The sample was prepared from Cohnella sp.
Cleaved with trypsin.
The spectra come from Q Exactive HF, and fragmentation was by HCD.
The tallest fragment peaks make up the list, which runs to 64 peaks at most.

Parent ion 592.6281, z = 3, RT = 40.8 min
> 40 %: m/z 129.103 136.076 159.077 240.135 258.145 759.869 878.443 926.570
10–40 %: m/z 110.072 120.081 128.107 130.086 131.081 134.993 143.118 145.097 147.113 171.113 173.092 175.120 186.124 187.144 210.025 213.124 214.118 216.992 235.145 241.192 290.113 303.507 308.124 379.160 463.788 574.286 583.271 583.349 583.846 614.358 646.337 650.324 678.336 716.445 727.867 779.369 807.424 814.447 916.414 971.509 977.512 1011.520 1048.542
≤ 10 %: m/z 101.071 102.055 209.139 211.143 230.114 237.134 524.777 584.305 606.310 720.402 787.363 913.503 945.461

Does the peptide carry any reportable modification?
Yes. Present: oxidation on M13.

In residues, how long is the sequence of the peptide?
16 residues.

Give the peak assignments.
175.120 y1
650.324 y5
779.369 y6
878.443 y7
977.512 y8
1048.542 y9
524.777 y9²⁺
606.310 y10²⁺
678.336 y12²⁺
759.869 y13²⁺
159.077 b2
258.145 b3
814.447 y7-CH4SO
646.337 y12-CH4SO²⁺
727.867 y13-CH4SO²⁺
240.135 b3-H2O
131.081 a2
290.113 internal YGS-H2O
308.124 internal YGS
379.160 internal GSYA
102.055 immonium E
136.076 immonium Y

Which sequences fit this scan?
TGVYGSYAVVEEM(+15.99)AKR, probability 0.99

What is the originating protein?
DUF1906 domain-containing protein (KB449_26385, A0ABT6TNW7, Cohnella hashimotonis), residues 128 to 143.

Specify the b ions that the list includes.
b2 and b3.

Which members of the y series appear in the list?
y1, y5, y6, y7, y8, y9, y10, y12 and y13.

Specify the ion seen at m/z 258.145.
You are looking at b3 at m/z 258.145, which corresponds to the first 3 residues (TGV), charge 1+.